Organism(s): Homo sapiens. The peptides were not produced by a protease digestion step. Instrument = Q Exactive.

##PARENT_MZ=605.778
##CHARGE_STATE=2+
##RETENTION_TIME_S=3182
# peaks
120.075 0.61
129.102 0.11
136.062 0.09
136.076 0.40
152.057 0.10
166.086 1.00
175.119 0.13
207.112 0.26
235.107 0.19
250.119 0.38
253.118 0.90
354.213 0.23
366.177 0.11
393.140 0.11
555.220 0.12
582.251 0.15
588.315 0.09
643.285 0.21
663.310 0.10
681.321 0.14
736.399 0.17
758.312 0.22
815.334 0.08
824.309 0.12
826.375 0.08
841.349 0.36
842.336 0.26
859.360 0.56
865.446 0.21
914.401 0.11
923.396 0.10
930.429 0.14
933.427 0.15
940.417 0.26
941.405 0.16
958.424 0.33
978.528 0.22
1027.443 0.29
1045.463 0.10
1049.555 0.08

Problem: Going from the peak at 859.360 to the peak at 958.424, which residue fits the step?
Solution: Measured gap 99.064 versus residue mass 99.068: a match to valine (V).

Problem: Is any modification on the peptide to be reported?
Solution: Modifications to report: none.

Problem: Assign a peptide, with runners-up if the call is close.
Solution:
  NYDLHDTVSF - 0.99

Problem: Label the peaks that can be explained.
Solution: 166.086: y1 | 253.118: y2 | 933.427: y8 | 393.140: b3 | 643.285: b5 | 758.312: b6 | 859.360: b7 | 958.424: b8 | 1045.463: b9 | 235.107: y2-18 | 841.349: b7-18 | 842.336: b7-17 | 940.417: b8-18 | 941.405: b8-17 | 1027.443: b9-18 | 250.119: a2 | 930.429: a8 | 366.177: internal DLH | 136.076: imm Y

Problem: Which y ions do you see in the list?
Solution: y1, y2 and y8.

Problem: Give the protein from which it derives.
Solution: Trafficking protein particle complex subunit 9 (TRAPPC9, Q96Q05), residues 1074 to 1083.

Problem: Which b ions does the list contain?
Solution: b3, b5, b6, b7, b8 and b9.